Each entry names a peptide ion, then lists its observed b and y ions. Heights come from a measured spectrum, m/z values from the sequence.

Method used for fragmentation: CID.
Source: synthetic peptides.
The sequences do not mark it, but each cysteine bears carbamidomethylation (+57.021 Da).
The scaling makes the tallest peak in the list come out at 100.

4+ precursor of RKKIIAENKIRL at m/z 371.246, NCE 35
143.1053	2	b_2 2+
201.1472	7	y_3 2+
207.1528	35	b_3 2+
213.8270	2	b_5 3+
215.1465	6	y_5 3+
237.5060	1	b_6 3+
258.1607	3	y_6 3+
263.6948	30	b_4 2+
265.1947	12	y_4 2+
281.8398	3	y_7 3+
285.2033	18	b_2
288.2030	18	y_2
318.5345	3	b_8 3+
319.5344	9	y_8 3+
320.2368	24	b_5 2+
322.2161	100	y_5 2+
355.7554	47	b_6 2+
357.2291	16	y_9 3+
361.2328	3	b_9 3+
386.7374	4	y_6 2+
398.9276	5	b_10 3+
399.9274	13	y_10 3+
401.2871	46	y_3
413.2983	36	b_3
420.2767	83	b_7 2+
422.2560	61	y_7 2+
442.6258	10	y_11 3+
450.9612	16	b_11 3+
477.2982	8	b_8 2+
478.7980	89	y_8 2+
526.3824	13	b_4
529.3820	6	y_4
535.3400	38	y_9 2+
541.3456	10	b_9 2+
599.3875	5	y_10 2+
639.4664	4	b_5
643.4250	5	y_5
772.4676	2	y_6
843.5047	2	y_7

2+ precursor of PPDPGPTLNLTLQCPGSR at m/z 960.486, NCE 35
310.1397	17	b_3
416.2252	15	y_4
464.2140	4	b_5
576.2559	16	y_5
662.3144	2	b_7
704.3145	12	y_6
728.8824	7	y_13 2+
757.3932	6	y_14 2+
775.3985	3	b_8
805.9196	100	y_15 2+
817.3985	14	y_7
863.4330	14	y_16 2+
889.4414	6	b_9
911.9595	19	y_17 2+
918.4462	27	y_8
1002.5255	3	b_10
1031.5303	19	y_9
1103.5731	2	b_11
1145.5731	32	y_10
1216.6572	3	b_12
1258.6572	11	y_11
1344.7158	5	b_13
1359.7050	4	y_12
1456.7577	16	y_13
1504.7465	5	b_14
1513.7792	5	y_14
1610.8319	61	y_15
1725.8589	4	y_16

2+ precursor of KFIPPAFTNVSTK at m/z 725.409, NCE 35
276.1707	2	b_2
389.2547	20	b_3
482.7585	1	y_9 2+
486.3075	2	b_4
531.2849	22	y_10 2+
587.8270	3	y_11 2+
649.3515	2	y_6
661.3611	1	y_12 2+
796.4199	2	y_7
964.5098	10	y_9
1061.5626	100	y_10
1115.6248	2	b_10
1174.6466	10	y_11
1202.6569	1	b_11
1303.7045	1	b_12
1321.7151	10	y_12